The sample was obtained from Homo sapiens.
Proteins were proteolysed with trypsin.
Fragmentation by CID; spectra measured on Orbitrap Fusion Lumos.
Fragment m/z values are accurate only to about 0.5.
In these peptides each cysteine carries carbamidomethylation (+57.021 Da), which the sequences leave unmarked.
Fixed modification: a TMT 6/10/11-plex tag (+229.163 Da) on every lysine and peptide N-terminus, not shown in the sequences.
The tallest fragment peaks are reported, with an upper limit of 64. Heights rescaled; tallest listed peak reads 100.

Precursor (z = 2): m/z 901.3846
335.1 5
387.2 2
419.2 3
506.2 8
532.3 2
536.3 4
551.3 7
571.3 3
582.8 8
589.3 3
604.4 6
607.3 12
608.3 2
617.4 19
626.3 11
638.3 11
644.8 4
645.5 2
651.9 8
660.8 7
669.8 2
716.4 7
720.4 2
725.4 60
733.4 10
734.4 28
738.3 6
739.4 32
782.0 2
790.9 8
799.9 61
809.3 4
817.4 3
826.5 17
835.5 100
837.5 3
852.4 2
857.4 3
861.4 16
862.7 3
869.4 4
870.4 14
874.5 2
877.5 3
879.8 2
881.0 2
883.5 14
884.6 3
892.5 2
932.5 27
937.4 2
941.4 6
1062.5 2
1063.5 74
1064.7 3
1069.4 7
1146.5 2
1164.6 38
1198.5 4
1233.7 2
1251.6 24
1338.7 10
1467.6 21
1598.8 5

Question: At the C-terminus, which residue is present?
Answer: It is asparagine (N).

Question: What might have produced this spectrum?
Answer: QDMEQAMTSSEMAN [99%]

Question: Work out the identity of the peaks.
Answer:
335.1	y3
551.3	y5
604.4	b3
638.3	y6
716.4	b4-NH3
733.4	b4
739.4	y7
852.4	y8-H2O
861.4	b5
870.4	y8
892.5	prec-H2O(2+)
932.5	b6
941.4	y9
1063.5	b7
1064.7	b7 iso1
1069.4	y10
1146.5	b8-H2O
1164.6	b8
1198.5	y11
1233.7	b9-H2O
1251.6	b9
1338.7	b10
1467.6	b11
1598.8	b12

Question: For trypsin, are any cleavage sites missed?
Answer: None were missed.

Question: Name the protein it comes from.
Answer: ADP-ribosylation factor-like protein 1 (ARL1, P40616), residues 128 to 141.

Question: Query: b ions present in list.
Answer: b3, b4, b5, b6, b7, b8, b9, b10, b11 and b12.